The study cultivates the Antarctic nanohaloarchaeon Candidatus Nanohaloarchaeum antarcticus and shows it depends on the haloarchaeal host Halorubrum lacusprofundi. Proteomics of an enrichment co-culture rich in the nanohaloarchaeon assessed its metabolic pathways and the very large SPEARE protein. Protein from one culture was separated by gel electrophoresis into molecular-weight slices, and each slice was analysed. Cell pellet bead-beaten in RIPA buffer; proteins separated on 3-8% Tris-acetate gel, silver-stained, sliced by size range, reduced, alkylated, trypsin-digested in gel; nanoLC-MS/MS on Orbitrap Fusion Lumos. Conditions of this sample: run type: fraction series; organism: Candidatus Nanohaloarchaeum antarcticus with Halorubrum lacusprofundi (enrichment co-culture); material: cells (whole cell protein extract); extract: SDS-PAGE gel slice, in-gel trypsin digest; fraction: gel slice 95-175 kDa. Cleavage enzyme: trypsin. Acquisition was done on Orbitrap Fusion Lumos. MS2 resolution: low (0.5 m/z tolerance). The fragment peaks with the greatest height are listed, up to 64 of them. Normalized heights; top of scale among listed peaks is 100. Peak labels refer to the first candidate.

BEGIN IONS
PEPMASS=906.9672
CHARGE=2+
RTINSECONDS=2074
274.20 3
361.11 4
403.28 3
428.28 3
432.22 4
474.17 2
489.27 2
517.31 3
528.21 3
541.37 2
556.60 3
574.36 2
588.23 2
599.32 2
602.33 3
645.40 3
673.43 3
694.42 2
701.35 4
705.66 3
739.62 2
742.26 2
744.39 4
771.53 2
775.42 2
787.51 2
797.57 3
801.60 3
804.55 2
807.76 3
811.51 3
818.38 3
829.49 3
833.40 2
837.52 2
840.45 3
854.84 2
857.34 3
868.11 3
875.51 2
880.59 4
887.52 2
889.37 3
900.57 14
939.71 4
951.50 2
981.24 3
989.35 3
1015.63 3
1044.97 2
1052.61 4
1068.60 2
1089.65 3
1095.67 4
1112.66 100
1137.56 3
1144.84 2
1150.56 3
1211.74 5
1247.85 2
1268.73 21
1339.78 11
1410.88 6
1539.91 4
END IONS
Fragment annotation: y(4) at 432.22 | y(6) at 645.40 | y(7) at 744.39 | y(9) at 900.57 | y(10) at 1015.63 | y(11) at 1112.66 | y(12) at 1211.74 | y(13) at 1268.73 | y(14) at 1339.78 | y(15) at 1410.88 | y(16) at 1539.91 | b(2) at 274.20 | b(3) at 403.28 | b(4) at 474.17 | b(6) at 602.33 | b(7) at 701.35 | y(11)-NH3 at 1095.67 | b(12)-H2O at 1150.56 | a(5) at 517.31 | a(6) at 574.36 | a(7) at 673.43
Top hit: LC[Carbamidomethyl]EAAGVPDGVVNVVTGR [high, 99%]
Modifications: carbamidomethylation on C2; Calculated mass: 1811.9200 Da; Matched intensity: 64%; Backbone bonds with an ion: 11 of 17; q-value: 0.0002; Measured neutral mass: 1811.920 Da; Residues the ladder does not order: L1-C2, G10-V11, N13-V14, V15-R18